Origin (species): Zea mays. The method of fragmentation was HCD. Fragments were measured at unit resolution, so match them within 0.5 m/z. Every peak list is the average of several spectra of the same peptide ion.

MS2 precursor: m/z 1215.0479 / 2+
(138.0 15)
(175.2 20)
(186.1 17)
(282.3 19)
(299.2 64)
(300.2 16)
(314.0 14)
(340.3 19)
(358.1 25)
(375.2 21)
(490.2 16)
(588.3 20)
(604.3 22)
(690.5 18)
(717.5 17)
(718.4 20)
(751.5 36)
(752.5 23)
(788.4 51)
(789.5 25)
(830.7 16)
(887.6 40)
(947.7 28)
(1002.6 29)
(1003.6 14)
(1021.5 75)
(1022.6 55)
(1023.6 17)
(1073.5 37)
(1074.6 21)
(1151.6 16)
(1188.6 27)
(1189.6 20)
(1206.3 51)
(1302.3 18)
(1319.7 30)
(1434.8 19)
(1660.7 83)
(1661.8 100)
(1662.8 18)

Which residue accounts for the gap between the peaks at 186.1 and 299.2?
The spacing comes out at 113.1. That corresponds to leucine or isoleucine (L/I), residue mass 113.1.

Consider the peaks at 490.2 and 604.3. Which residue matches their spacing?
A difference of 114.1 is observed; it matches asparagine (N), residue mass 114.0.

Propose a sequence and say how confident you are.
QGILGGGADPEDMDADVALNDEAR
Confidence: high

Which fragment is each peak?
175.2 y1, 375.2 y3, 490.2 y4, 604.3 y5, 717.5 y6, 788.4 y7, 887.6 y8, 1002.6 y9, 1073.5 y10, 1188.6 y11, 1319.7 y12, 1434.8 y13, 1660.7 y15, 186.1 b2, 299.2 b3, 358.1 y3-NH3, 282.3 b3-NH3, 751.5 b9-H2O, 1206.3 precursor-H2O++, 752.5 b9-H2O isotope, 789.5 y7 isotope, 1003.6 y9 isotope, 1074.6 y10 isotope, 1189.6 y11 isotope, 1661.8 y15 isotope